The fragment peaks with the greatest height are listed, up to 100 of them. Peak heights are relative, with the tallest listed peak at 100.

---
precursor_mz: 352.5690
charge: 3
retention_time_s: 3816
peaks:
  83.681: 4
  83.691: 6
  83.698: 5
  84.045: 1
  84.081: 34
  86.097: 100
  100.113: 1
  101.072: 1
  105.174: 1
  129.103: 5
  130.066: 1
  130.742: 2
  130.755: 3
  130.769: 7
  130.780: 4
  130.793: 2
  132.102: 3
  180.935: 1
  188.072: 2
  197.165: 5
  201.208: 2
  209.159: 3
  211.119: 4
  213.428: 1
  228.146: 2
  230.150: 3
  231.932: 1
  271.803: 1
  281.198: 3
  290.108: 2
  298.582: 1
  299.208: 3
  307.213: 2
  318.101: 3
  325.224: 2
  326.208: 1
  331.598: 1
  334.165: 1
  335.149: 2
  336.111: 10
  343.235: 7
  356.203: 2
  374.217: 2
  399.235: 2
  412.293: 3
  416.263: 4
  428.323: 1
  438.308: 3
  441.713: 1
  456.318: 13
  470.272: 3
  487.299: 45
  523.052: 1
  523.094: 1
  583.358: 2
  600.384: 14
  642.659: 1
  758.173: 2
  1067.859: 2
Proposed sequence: KTLLLARQL (high)
Formula: C48H90N14O12; Calculated monoisotopic mass: 1054.6863 Da; Matched intensity: 70%; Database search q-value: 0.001; Source protein: G-protein-signaling modulator 2 (GPSM2, P81274); Protein positions: 267-275; Neutral mass: 1054.685 Da
Explained peaks: 86.097 -> imm L/I | 487.299 -> y4 | 84.081 -> imm K-NH3 | 600.384 -> y5 | 456.318 -> b4 | 343.235 -> b3 | 416.263 -> y3 | 470.272 -> y4-NH3 | 132.102 -> y1 | 230.150 -> b2 | 438.308 -> b4-H2O | 583.358 -> y5-NH3 | 228.146 -> internal-AR | 399.235 -> y3-NH3 | 325.224 -> b3-H2O | 356.203 -> internal-ARQ | 428.323 -> a4 | 101.072 -> imm Q | 326.208 -> b3-NH3 | 84.045 -> imm Q-NH3

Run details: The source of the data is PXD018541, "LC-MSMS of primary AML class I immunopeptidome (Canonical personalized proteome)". Species of origin: Homo sapiens. Recorded for this sample: material: leukemic blasts; clinical group: acute myeloid leukemia; extract: MHC class I peptides. Protease: none. Instrument of acquisition: Q Exactive HF.